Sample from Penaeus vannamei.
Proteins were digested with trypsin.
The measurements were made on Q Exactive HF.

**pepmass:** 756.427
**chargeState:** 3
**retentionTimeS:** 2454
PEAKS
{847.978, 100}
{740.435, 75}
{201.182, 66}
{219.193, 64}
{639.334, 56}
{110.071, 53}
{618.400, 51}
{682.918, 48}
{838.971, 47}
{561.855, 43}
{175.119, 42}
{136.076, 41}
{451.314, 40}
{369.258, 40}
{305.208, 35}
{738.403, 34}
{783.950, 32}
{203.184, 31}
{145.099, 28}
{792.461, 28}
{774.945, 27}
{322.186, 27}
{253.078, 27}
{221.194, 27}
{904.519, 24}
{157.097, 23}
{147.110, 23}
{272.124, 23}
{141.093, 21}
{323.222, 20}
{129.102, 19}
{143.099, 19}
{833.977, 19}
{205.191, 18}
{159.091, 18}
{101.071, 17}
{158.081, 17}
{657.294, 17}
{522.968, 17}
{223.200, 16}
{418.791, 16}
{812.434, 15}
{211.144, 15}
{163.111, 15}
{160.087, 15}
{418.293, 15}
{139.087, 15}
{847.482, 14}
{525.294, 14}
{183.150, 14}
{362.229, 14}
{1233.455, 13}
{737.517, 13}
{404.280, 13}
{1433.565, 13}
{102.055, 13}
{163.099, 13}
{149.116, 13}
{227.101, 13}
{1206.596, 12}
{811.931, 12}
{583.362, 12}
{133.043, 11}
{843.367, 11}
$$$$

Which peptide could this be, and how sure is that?
(itraq8)-K(itraq8)VTGGALEDSQLVDGVA [0.99]

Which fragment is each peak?
101.071: imm Q, 102.055: imm E, 272.124: int. VDG, 369.258: b1(2+), 418.791: b2(2+), 561.855: b6(2+), 618.400: b7(2+), 682.918: b8(2+), 737.517: b1, 740.435: b9(2+), 774.945: b10-H2O(2+), 783.950: b10(2+), 838.971: b11-H2O(2+), 847.978: b11(2+), 904.519: b12(2+)

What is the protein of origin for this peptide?
T-complex protein 1 subunit eta (C7M84_008761, A0A3R7QAG0), residues 146 to 162.

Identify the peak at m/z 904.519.
The peak at m/z 904.519 comes from b12(2+), that is, the first 12 residues (KVTGGALEDSQL), charge 2+.